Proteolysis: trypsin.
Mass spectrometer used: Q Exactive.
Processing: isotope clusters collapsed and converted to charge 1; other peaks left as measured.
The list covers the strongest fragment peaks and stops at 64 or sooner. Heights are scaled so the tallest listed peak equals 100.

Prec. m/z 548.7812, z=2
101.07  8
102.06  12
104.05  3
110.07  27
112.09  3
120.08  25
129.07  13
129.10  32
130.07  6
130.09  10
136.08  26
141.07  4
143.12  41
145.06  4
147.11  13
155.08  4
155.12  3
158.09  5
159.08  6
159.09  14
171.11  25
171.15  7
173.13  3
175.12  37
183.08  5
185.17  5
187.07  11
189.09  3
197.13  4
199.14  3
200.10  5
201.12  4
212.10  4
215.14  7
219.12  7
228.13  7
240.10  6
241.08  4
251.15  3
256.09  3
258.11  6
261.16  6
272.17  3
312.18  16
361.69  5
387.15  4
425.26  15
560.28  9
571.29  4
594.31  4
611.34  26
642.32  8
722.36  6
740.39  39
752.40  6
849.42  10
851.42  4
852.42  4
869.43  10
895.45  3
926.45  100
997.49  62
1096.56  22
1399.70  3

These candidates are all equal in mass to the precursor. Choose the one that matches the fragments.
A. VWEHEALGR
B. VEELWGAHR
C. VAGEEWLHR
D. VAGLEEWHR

Option: C; peptide: VAGEEWLHR.

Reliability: firm
Fragment matches: {"175.12": "y1", "312.18": "y2", "425.26": "y3", "611.34": "y4", "740.39": "y5", "869.43": "y6", "926.45": "y7", "997.49": "y8", "171.11": "b2", "228.13": "b3", "158.09": "y1-17", "594.31": "y4-17", "361.69": "y5-18^2", "851.42": "y6-18", "143.12": "a2", "101.07": "internal-AG-28", "129.07": "internal-AG", "159.08": "internal-GE-28", "187.07": "internal-GE", "240.10": "internal-AGE-18", "258.11": "internal-AGE", "387.15": "internal-AGEE", "102.06": "imm(E)", "110.07": "imm(H)", "112.09": "imm(R-17)", "159.09": "imm(W)", "852.42": "y6-18 iso1"}